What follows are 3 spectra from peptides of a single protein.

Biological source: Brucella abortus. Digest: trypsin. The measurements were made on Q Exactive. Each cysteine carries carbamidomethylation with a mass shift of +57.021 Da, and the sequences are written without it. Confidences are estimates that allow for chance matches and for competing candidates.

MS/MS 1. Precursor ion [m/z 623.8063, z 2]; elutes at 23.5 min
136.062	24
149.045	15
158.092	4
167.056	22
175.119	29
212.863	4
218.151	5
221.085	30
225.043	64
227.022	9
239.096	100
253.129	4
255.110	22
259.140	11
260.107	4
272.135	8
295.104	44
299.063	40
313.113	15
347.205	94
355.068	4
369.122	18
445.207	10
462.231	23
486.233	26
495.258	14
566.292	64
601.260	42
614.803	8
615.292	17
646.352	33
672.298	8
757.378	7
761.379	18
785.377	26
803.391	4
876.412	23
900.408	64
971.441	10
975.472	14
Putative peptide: DRVDDALN[Deamidated]ATR
ID confidence: 99%
Next best: none close
What each peak is: 158.092 is y1-17 | 175.119 is y1 | 255.110 is b2-17 | 259.140 is y2-17 | 272.135 is b2 | 347.205 is y3 | 445.207 is y4-17 | 462.231 is y4 | 486.233 is b4 | 566.292 is y10^2+ | 601.260 is b5 | 614.803 is p-18^2+ | 615.292 is p-17^2+ | 646.352 is y6 | 672.298 is b6 | 761.379 is y7 | 785.377 is b7 | 876.412 is y8 | 900.408 is b8 | 971.441 is b9 | 975.472 is y9

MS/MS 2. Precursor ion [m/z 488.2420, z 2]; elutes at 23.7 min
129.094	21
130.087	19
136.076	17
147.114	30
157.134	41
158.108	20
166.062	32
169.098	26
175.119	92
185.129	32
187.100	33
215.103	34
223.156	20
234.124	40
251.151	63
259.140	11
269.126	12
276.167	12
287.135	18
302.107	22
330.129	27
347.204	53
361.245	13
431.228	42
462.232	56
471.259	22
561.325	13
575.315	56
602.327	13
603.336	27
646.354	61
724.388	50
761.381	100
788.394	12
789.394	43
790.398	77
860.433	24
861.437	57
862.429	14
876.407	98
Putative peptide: VDDALN[Deamidated]ATR
ID confidence: 99%
Next best: none close
What each peak is: 157.134 is int AL-28 | 175.119 is y1 | 185.129 is int AL | 215.103 is b2 | 259.140 is y2-17 | 276.167 is y2 | 330.129 is b3 | 347.204 is y3 | 462.232 is y4 | 575.315 is y5 | 646.354 is y6 | 761.381 is y7 | 876.407 is y8

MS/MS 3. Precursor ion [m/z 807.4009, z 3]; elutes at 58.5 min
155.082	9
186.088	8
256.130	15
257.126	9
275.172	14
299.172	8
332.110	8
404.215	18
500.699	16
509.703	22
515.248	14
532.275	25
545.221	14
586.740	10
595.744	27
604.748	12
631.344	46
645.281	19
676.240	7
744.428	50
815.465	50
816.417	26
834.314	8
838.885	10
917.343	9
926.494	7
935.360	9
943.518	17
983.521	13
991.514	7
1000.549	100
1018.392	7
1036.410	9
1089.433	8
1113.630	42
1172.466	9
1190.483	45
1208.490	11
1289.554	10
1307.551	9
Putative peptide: TN[Deamidated]DTAGDGTTTATVLGQAIVQEGAK
ID confidence: 95%
Next best: none close
What each peak is: 186.088 is int GQ | 257.126 is int GQA | 275.172 is y3 | 299.172 is int LGQ | 332.110 is b3 | 404.215 is y4 | 515.248 is y5-17 | 532.275 is y5 | 631.344 is y6 | 676.240 is b7 | 744.428 is y7 | 815.465 is y8 | 834.314 is b9 | 917.343 is b10-18 | 926.494 is y9-17 | 935.360 is b10 | 943.518 is y9 | 983.521 is y10-17 | 1000.549 is y10 | 1018.392 is b11-18 | 1036.410 is b11 | 1089.433 is b12-18 | 1113.630 is y11 | 1190.483 is b13-18 | 1208.490 is b13 | 1289.554 is b14-18 | 1307.551 is b14

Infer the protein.
Chaperonin GroEL (groEL, P0CB35).

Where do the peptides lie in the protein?
TNDTAGDGTTTATVLGQAIVQEGAK (81-105), DRVDDALNATR (394-404), VDDALNATR (396-404).

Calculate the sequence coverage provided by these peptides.
Sequence coverage is 7% (36 of 546 residues).